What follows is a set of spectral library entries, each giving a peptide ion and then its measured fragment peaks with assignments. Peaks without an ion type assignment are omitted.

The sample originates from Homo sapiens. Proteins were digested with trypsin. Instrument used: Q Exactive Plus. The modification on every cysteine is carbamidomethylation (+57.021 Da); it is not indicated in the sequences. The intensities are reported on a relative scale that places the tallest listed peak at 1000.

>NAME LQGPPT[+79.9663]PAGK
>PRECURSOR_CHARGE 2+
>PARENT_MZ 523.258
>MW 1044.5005
129.102(452) (y1-18) | 147.112(81) (y1) | 204.134(90) (y2) | 225.123(285) (b2-17) | 242.150(415) (b2) | 299.172(67) (b3) |
325.186(48) (y7-98(2+)) | 354.213(58) (y4-18) | 372.224(673) (y4) | 455.259(200) (y5-98) | 552.314(267) (y6-98) | 650.285(111) (y6) |
706.386(1000) (y8-98) | 804.359(474) (y8)
END
Certainty: 99%

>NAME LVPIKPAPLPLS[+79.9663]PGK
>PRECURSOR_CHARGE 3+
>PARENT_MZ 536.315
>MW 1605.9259
129.102(836) (y1-18) | 141.102(34) (internal-PA-28) | 147.112(72) (y1) | 155.082(17) (internal-PG) | 169.097(115) (internal-PA) | 183.149(783) (internal-PI-28) |
185.165(1000) (a2) | 204.134(35) (y2) | 211.144(349) (internal-PI) | 213.159(271) (b2) | 242.185(39) (internal-IK) | 266.149(37) (internal-PAP) |
283.175(37) (y3-18) | 290.675(78) (y6-98(2+)) | 297.191(40) (internal-KPA) | 301.186(280) (y3) | 339.238(187) (internal-PIK) | 339.664(270) (y6(2+)) |
370.207(255) (y4-98) | 378.140(101) (internal-PLS[+79.9663]) | 379.234(84) (internal-PAPL) | 436.290(37) (internal-PIKP) | 483.292(97) (y5-98) | 507.328(244) (internal-PIKPA) |
543.837(312) (y11-98(2+)) | 580.344(839) (y6-98) | 648.902(104) (y13-98(2+)) | 678.319(561) (y6) | 790.482(263) (y8-98) | 888.455(122) (y8) |
958.567(697) (y10-98) | 1056.551(271) (y10)
END
Certainty: 99%

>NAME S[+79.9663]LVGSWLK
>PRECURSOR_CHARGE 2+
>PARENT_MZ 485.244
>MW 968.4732
130.085(105) (y1-17) | 147.113(167) (y1) | 159.091(172) (immonium W) | 183.113(227) (b2-98) | 242.186(29) (y2-18) | 253.094(123) (a2) |
260.197(159) (y2) | 274.117(28) (internal-SW) | 281.087(25) (b2) | 282.181(501) (b3-98) | 313.128(227) (internal-GSW-18) | 331.139(192) (internal-GSW) |
345.200(23) (y6(2+)) | 380.158(27) (b3) | 436.256(146) (p-98(2+)) | 444.223(89) (internal-GSWL) | 446.277(88) (y3) | 533.308(121) (y4) |
572.319(91) (y5-18) | 590.328(1000) (y5) | 689.397(736) (y6)
END
Certainty: 99%

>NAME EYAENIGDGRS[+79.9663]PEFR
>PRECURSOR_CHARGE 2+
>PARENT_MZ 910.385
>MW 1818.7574
175.119(76) (y1) | 201.086(23) (internal-AE) | 244.093(13) (internal-EN) | 265.117(33) (a2) | 275.101(13) (b2-18) | 293.112(23) (b2) |
322.186(204) (y2) | 346.139(30) (b3-18) | 364.149(18) (b3) | 415.716(138) (y7-98(2+)) | 464.705(43) (y7(2+)) | 548.281(233) (y4) |
615.303(46) (y11-98(2+)) | 617.302(28) (y5-98) | 702.302(24) (b6-18) | 796.875(58) (y14-98(2+)) | 830.425(94) (y7-98) | 861.395(1000) (p-98(2+)) |
892.370(38) (b8) | 901.377(113) (p-18(2+)) | 928.407(35) (y7) | 1174.507(116) (b11-98) | 1400.606(58) (b13-98)
END
Certainty: 99%